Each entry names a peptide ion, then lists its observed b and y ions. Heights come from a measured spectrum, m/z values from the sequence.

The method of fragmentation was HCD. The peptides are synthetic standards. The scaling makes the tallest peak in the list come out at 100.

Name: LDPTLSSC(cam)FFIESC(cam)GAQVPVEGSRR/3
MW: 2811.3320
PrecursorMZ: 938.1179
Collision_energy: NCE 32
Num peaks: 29
175.119 7 y1
229.118 7 b2
238.140 2 y4(2+)
326.171 2 b3
400.722 9 y7(2+)
427.219 2 b4
450.257 1 y8(2+)
475.274 10 y4
540.303 3 b5
578.315 2 y11(2+)
604.316 2 y5
627.335 2 b6
658.330 2 y12(2+)
701.846 16 y13(2+)
766.368 10 y14(2+)
800.437 6 y7
822.910 12 y15(2+)
874.398 1 b8
896.444 20 y16(2+)
899.506 2 y8
969.978 18 y17(2+)
1049.994 23 y18(2+)
1093.510 43 y19(2+)
1137.026 100 y20(2+)
1193.568 53 y21(2+)
1244.091 29 y22(2+)
1292.618 21 y23(2+)
1350.131 2 y24(2+)
1402.686 2 y13

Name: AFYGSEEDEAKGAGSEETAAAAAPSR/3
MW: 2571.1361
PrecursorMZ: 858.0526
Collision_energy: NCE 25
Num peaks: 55
175.119 3 y1
219.113 53 b2
262.151 1 y2
322.180 2 y7(2+)
359.204 53 y3
382.176 17 b3
408.222 2 y9(2+)
430.241 60 y4
439.198 10 b4
472.743 1 y10(2+)
501.278 83 y5
526.230 6 b5
572.315 89 y6
642.773 2 b12(2+)
643.352 100 y7
655.272 6 b6
673.321 4 y15(2+)
678.291 2 b13(2+)
714.389 48 y8
737.368 11 y16(2+)
750.318 2 b15(2+)
772.887 11 y17(2+)
784.315 6 b7
814.839 5 b16(2+)
815.437 36 y9
837.408 8 y18(2+)
879.360 13 b17(2+)
894.922 16 y19(2+)
899.342 4 b8
929.884 14 b18(2+)
944.480 18 y10
959.443 21 y20(2+)
965.403 12 b19(2+)
1000.921 15 b20(2+)
1023.964 17 y21(2+)
1028.384 5 b9
1036.440 10 b21(2+)
1067.480 24 y22(2+)
1071.958 6 b22(2+)
1073.522 6 y11
1095.991 70 y23(2+)
1099.422 7 b10
1107.477 3 b23(2+)
1160.554 3 y12
1177.523 47 y24(2+)
1217.576 8 y13
1227.516 3 b11
1284.538 2 b12
1288.613 1 y14
1345.634 6 y15
1355.575 8 b13
1412.596 2 b14
1499.629 2 b15
1628.671 2 b16
1757.714 2 b17

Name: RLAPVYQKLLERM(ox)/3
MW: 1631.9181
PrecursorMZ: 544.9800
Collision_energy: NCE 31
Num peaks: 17
322.154 6 y2
341.230 27 b3
350.711 6 b6(2+)
403.234 15 y6(2+)
451.197 18 y3
467.263 3 y7(2+)
535.329 33 b9(2+)
537.351 100 b5
548.795 12 y8(2+)
564.281 58 y4
591.872 6 b10(2+)
677.365 79 y5
700.414 58 b6
805.460 33 y6
828.473 52 b7
933.519 9 y7
956.568 9 b8

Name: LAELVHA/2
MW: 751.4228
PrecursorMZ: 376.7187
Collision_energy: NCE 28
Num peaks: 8
185.128 27 b2
227.114 100 y2
314.171 13 b3
326.182 22 y3
332.195 2 b6(2+)
439.266 14 y4
568.309 42 y5
639.346 57 y6

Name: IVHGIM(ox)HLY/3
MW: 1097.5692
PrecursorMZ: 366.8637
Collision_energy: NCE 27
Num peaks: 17
182.081 75 y1
213.160 6 b2
295.165 29 y2
334.183 4 b6(2+)
346.675 14 y5(2+)
350.219 26 b3
402.713 59 b7(2+)
407.240 11 b4
432.224 25 y3
443.716 100 y7(2+)
493.250 96 y8(2+)
520.324 10 b5
579.260 14 y4
667.360 23 b6
692.344 18 y5
749.365 60 y6
804.419 12 b7

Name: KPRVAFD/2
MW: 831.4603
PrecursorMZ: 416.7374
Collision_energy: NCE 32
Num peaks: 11
134.045 8 y1
276.684 2 b5(2+)
281.113 5 y2
350.219 3 b6(2+)
352.690 1 y6(2+)
382.256 1 b3
481.325 1 b4
552.362 10 b5
607.320 5 y5
699.430 4 b6
704.373 100 y6

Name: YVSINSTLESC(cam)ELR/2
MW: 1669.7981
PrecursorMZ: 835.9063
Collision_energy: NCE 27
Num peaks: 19
175.119 8 y1
263.139 51 b2
288.203 7 y2
350.171 38 b3
417.246 13 y3
463.255 5 b4
577.276 16 y4
604.782 6 y10(2+)
661.324 4 y11(2+)
664.308 38 y5
704.840 11 y12(2+)
754.375 1 y13(2+)
793.351 49 y6
906.435 45 y7
1007.483 44 y8
1094.515 56 y9
1208.558 100 y10
1321.642 15 y11
1408.674 58 y12

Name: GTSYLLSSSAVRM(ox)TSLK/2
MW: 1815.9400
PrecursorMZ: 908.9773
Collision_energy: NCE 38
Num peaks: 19
147.113 82 y1
159.076 35 b2
246.108 41 b3
260.197 29 y2
347.229 29 y3
409.172 47 b4
448.277 12 y4
522.256 29 b5
591.811 24 y11(2+)
648.353 12 y12(2+)
704.895 12 y13(2+)
751.413 12 y6
921.519 18 y8
1008.551 29 y9
1095.583 35 y10
1182.615 100 y11
1222.643 12 b12
1295.699 65 y12
1408.783 18 y13

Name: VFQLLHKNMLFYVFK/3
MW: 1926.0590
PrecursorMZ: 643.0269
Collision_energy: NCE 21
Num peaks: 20
147.113 7 y1
247.144 32 b2
375.203 18 b3
490.787 14 b8(2+)
556.313 35 y4
595.326 8 y9(2+)
612.850 33 b10(2+)
663.855 20 y10(2+)
703.381 32 y5
720.397 27 y11(2+)
738.430 6 b6
767.916 25 b12(2+)
776.939 39 y12(2+)
816.465 25 y6
817.450 29 b13(2+)
840.968 100 y13(2+)
890.984 7 b14(2+)
914.503 48 y14(2+)
947.506 8 y7
1061.549 9 y8

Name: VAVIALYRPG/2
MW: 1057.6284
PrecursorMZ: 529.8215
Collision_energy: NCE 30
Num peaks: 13
171.113 3 b2
173.092 15 y2
270.181 57 b3
329.193 6 y3
383.265 7 b4
395.235 1 y7(2+)
454.302 5 b5
492.257 28 y4
605.341 36 y5
676.378 100 y6
789.462 35 y7
886.551 6 b8
959.567 4 y9

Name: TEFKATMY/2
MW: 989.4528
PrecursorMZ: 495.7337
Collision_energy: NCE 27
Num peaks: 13
182.081 100 y1
231.098 64 b2
313.122 12 y2
378.166 3 b3
405.197 3 b7(2+)
485.206 3 y4
506.261 3 b4
577.298 9 b5
613.301 11 y5
678.346 20 b6
760.370 85 y6
809.386 20 b7
889.412 9 y7

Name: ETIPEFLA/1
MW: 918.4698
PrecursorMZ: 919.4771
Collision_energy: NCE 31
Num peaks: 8
203.139 5 y2
231.098 8 b2
344.182 6 b3
350.207 19 y3
441.234 2 b4
479.250 4 y4
576.303 100 y5
717.345 9 b6